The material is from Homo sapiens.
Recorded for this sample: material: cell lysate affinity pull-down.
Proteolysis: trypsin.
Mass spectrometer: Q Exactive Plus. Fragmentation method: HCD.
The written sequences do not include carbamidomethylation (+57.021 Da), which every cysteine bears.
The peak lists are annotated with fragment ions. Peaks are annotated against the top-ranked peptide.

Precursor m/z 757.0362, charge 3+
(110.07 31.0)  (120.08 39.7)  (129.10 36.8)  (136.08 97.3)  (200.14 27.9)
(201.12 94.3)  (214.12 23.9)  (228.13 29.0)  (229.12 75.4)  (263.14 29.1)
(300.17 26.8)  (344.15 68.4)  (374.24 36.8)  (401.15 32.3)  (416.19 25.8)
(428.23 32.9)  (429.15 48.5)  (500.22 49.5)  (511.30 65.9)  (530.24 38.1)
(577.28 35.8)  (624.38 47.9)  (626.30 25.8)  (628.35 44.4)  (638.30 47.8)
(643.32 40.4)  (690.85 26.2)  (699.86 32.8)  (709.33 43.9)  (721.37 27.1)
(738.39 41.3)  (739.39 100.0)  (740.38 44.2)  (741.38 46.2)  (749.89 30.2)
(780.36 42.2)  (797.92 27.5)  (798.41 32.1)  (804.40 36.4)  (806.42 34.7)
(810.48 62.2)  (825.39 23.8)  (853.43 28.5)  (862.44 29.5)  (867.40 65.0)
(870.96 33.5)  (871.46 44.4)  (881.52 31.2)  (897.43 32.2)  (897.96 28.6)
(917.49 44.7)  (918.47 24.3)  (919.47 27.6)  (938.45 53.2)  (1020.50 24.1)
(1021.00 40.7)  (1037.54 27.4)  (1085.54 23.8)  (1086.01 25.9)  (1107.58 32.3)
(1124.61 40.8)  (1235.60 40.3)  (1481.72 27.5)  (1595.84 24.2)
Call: no reliable match
Neutral mass: 2268.087 Da